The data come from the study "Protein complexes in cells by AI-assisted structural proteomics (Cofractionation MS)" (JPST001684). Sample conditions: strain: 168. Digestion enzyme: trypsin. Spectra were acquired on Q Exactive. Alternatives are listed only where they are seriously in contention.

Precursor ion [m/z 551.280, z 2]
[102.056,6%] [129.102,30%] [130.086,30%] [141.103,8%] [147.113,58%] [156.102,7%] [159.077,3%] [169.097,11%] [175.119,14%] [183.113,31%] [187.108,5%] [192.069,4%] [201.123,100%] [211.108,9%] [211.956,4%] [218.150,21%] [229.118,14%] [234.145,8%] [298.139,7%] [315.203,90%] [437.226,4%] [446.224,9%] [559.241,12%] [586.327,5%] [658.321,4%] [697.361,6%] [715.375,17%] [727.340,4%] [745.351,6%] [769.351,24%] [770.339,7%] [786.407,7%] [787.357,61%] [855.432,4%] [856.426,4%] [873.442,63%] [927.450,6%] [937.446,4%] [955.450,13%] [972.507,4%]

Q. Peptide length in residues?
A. Residues: 10.

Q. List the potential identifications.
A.
#1 EVSAERDPAK, probability 0.99

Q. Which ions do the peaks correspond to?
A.
m/z 102.056: a1
m/z 129.102: y1-18
m/z 130.086: y1-17
m/z 141.103: internal PA-28
m/z 147.113: y1
m/z 159.077: internal SA
m/z 169.097: internal PA
m/z 187.108: internal VS
m/z 201.123: a2
m/z 211.108: b2-18
m/z 218.150: y2
m/z 229.118: b2
m/z 298.139: b3-18
m/z 315.203: y3
m/z 437.226: y8(2+)
m/z 586.327: y5
m/z 697.361: y6-18
m/z 715.375: y6
m/z 769.351: b7-18
m/z 770.339: b7-17
m/z 786.407: y7
m/z 787.357: b7
m/z 855.432: y8-18
m/z 856.426: y8-17
m/z 873.442: y8
m/z 927.450: a9
m/z 937.446: b9-18
m/z 955.450: b9
m/z 972.507: y9

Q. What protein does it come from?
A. Glyceraldehyde-3-phosphate dehydrogenase 1 (gapA, P09124), residues 73 to 82.

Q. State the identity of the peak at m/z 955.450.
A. The peak at m/z 955.450 is b9: the first 9 residues (EVSAERDPA), charge 1+.